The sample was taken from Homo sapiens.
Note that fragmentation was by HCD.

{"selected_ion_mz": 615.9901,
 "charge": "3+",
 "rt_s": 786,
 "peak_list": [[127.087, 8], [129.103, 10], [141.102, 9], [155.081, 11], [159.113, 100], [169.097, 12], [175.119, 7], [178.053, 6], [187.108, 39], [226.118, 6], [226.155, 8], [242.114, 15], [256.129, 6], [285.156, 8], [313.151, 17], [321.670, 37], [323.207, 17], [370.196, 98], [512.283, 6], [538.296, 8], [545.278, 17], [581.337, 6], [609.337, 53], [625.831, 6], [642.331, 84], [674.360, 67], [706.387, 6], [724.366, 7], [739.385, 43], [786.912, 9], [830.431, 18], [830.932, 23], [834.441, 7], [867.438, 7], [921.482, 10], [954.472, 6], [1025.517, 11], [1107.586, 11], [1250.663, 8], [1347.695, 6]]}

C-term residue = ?
R, that is, arginine.

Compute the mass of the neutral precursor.
1844.948 Da, calculated as (m/z − 1.00728) × 3.

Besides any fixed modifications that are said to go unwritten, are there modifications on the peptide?
No, none.

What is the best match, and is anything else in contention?
SVSGPAPPKASGAPPGGQQR
How sure: confident
Close rivals: -

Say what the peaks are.
127.09 [internal-GP-CO] | 155.08 [internal-GP] | 159.11 [a_2] | 169.10 [b_2-H2O] | 175.12 [y_1] | 187.11 [b_2] | 226.12 [internal-GPA] | 226.16 [internal-PK] | 242.11 [internal-SGP] | 256.13 [b_3-H2O] | 313.15 [b_4-H2O] | 321.67 [y_6 2+] | 323.21 [internal-PPK] | 370.20 [y_7 2+] | 512.28 [internal-PKASGA] | 538.30 [internal-PPKASG] | 545.28 [y_5] | 625.83 [y_13 2+] | 642.33 [y_6] | 674.36 [y_14 2+] | 739.39 [y_7] | 786.91 [y_17 2+] | 830.43 [y_18 2+] | 830.93 [y_18 2+ M+1] | 867.44 [y_9] | 954.47 [y_10] | 1025.52 [y_11] | 1107.59 [b_13] | 1250.66 [y_13]

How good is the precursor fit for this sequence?
The calculated m/z equals 615.9904; accordingly, the error equals -0.5 ppm.

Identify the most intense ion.
m/z: 159.113 | Ion: a_2 | Description: the first 2 residues (SV), charge 1+, minus CO

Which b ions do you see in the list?
b2 and b13.

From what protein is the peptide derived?
Synapsin-1 (SYN1, P17600), residues 568 to 587.